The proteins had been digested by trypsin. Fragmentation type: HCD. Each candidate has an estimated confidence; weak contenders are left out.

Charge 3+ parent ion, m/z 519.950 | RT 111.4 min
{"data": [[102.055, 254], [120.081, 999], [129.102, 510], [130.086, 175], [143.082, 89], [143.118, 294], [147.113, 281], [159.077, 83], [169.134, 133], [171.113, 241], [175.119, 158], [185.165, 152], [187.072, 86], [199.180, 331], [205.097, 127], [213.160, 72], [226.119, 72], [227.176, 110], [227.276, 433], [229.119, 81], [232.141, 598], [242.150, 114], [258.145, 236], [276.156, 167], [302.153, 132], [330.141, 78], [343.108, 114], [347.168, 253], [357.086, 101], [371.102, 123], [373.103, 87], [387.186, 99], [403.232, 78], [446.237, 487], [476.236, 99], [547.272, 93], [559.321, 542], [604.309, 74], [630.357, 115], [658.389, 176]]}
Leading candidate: LIMGLADGEVLVDGR (99%)
Modifications: none
Chemical formula: C67H116N18O22S
Bond coverage: 7 of 14
Measured neutral mass: 1556.828 Da
Peak annotations: 102.055 is Imm-E | 175.119 is y1 | 199.180 is a2 | 227.176 is b2 | 232.141 is y2 | 242.150 is internal-GLA | 302.153 is internal-IMG | 330.141 is y3-NH3 | 347.168 is y3 | 446.237 is y4 | 559.321 is y5 | 658.389 is y6